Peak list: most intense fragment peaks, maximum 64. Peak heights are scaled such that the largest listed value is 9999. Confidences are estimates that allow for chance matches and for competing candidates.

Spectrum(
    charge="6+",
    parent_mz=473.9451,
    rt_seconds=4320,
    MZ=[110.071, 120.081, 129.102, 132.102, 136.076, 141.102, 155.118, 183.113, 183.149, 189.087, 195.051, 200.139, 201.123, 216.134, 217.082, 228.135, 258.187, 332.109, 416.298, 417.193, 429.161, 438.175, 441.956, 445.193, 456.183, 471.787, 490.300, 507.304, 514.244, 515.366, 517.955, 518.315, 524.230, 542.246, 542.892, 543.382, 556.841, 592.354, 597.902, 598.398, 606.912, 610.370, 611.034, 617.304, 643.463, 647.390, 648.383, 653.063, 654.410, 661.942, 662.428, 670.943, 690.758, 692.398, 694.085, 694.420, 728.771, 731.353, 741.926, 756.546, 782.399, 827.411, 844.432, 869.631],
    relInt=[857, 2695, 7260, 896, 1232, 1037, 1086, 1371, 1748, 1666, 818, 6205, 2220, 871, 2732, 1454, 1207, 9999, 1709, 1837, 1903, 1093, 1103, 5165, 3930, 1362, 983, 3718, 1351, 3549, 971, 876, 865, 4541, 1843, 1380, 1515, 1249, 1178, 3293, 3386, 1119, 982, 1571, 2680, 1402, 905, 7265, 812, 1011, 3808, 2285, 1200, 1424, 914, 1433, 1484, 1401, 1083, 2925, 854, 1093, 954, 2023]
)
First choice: SEDLPLNISREMLQQSKILKVIRK (confidence 0.99)
Modifications: none | Monoisotopic mass: 2837.6161 Da | Error: +3.8 ppm | Cleavages seen: 14 of 23 | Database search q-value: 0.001
Labelled peaks:
b3 332.109
y16+++ 653.063
y1-H2O 129.102
y3-NH3++ 200.139
b4 445.193
b5 542.246
y11-NH3++ 662.428
y4 515.366
y10++ 606.912
y10-NH3++ 598.398
y6 756.546
b2 217.082
y5 643.463
y11++ 670.943
IS internal 201.123
y7 869.631
REM internal 417.193
y3 416.298
a2 189.087
y18+++ 728.771
LN internal 228.135
IS-H2O internal 183.113
y4++ 258.187
y17+++ 690.758
y10-H2O++ 597.902
y11-H2O++ 661.942
SK internal 216.134
b5-H2O 524.230

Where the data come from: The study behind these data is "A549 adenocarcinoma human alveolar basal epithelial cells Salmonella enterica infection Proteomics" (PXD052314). The study's record names Escherichia coli and Homo sapiens. Recorded for this sample: strain: A549; material: cells. Undigested sample; no protease applied. Measured on Orbitrap Exploris 480 (HCD).